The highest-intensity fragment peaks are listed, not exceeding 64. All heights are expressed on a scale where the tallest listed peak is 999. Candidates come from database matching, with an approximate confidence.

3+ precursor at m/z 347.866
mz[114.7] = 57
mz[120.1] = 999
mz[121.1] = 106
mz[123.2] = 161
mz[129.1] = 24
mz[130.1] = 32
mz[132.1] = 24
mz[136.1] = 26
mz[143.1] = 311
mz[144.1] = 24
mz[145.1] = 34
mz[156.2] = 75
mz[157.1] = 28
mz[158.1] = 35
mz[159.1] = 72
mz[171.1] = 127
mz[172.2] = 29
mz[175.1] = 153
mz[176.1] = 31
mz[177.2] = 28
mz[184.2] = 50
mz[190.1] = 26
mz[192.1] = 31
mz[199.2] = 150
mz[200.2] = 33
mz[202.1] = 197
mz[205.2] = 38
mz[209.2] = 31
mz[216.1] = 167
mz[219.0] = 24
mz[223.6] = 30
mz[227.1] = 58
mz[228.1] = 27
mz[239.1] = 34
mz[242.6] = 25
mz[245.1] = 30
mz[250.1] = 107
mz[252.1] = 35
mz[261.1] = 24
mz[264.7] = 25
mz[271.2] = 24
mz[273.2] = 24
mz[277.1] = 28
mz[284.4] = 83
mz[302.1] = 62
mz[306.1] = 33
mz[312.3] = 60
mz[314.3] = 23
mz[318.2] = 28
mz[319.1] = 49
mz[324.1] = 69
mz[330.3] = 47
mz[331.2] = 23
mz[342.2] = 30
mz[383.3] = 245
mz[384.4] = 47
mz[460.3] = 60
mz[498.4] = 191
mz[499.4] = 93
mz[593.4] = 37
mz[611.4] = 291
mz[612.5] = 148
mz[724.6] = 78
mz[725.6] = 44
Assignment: FGLLLDAHR
Probability: 99%
Elemental formula: C48H76N14O12
Matched intensity: 48%
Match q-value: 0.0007
Order not fixed by the main ion series: F1-G2
Interpreted peaks: immonium F 120.1 | y(1) 175.1 | b(2) 205.2 | b(4)(2+) 216.1 | y(4)(2+) 250.1 | y(2) 312.3 | y(3) 383.3 | y(3) isotope 384.4 | y(4) 498.4 | y(5) 611.4 | y(5) isotope 612.5 | y(6) 724.6 | y(6) isotope 725.6

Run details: The specimen is from Methylorubrum extorquens PA1. Sample details: strain: PA1; material: bacterial cells. Digestion of the proteins employed trypsin. The mass spectrometer used was Orbitrap Fusion, with HCD as the fragmentation method. MS2 resolution: low (0.5 m/z tolerance).